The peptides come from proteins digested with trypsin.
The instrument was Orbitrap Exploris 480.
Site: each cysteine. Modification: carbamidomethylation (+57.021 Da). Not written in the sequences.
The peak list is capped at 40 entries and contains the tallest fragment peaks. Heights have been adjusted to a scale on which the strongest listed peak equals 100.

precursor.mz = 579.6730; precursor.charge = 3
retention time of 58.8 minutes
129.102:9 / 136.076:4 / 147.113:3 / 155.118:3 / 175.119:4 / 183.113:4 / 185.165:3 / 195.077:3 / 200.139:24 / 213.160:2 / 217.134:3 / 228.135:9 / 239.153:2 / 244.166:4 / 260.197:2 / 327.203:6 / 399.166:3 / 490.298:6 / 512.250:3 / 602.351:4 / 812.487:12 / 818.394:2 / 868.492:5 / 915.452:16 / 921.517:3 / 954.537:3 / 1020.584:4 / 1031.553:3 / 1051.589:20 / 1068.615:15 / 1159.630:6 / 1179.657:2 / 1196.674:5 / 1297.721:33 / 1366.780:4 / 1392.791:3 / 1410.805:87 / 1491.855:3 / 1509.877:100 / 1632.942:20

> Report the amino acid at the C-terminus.
Arginine, i.e. R.

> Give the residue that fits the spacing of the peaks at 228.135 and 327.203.
For a gap of 99.068, the match is valine (V), with residue mass 99.068.

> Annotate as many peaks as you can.
y13 1509.88, y12 1410.81, y11 1297.72, a2 200.14, y9-NH3 1051.59, y9 1068.62, b2 228.14, y4 490.30, b3 327.20, y10 1196.67, y1 175.12, y12-H2O 1392.79, y13-H2O 1491.86, LV-CO internal 185.17, y8-NH3 954.54, LV internal 213.16, y10-NH3 1179.66

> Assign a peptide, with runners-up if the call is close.
NLVITQPPLRDTLTR
Certainty: very strong
Lower-ranked matches: none in contention

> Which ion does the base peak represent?
Identity of m/z 1509.877: y13 - the last 13 residues (VITQPPLRDTLTR), charge 1+.